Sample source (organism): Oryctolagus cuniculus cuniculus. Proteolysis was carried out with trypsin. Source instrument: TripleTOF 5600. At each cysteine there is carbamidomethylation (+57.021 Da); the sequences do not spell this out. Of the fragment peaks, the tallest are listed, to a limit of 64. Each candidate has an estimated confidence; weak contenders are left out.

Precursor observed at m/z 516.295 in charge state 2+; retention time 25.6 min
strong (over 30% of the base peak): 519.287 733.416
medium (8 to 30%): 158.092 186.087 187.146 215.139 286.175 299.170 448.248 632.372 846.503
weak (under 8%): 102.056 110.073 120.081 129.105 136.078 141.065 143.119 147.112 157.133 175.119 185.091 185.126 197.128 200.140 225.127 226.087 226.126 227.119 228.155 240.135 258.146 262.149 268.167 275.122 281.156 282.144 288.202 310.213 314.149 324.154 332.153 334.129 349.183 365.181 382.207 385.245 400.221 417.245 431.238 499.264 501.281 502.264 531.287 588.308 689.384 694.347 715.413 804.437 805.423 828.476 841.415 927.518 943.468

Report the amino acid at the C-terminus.
It is arginine (R).

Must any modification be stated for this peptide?
Modifications to report: none.

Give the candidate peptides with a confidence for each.
1. NAITIAVSSR [99%]

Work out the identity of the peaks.
158.092 = a2; 175.119 = y1; 186.087 = b2; 187.146 = int IT-CO; 197.128 = int IT-H2O; 215.139 = int IT; 240.135 = int AVS-H2O; 258.146 = int AVS; 262.149 = y2; 268.167 = int AIT-H2O; 281.156 = b3-H2O; 282.144 = b3-NH3; 286.175 = int AIT; 299.170 = b3; 332.153 = y3-NH3; 349.183 = y3; 382.207 = b4-H2O; 385.245 = int TIAV; 400.221 = b4; 448.248 = y4; 501.281 = y5-H2O; 502.264 = y5-NH3; 519.287 = y5; 632.372 = y6; 715.413 = y7-H2O; 733.416 = y7; 846.503 = y8

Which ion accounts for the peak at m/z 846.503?
The ion at m/z 846.503 is y8, corresponding to the last 8 residues (ITIAVSSR), charge 1+.

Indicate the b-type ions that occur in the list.
b2, b3 and b4.

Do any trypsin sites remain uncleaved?
None present.

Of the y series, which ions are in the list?
y1, y2, y3, y4, y5, y6, y7 and y8.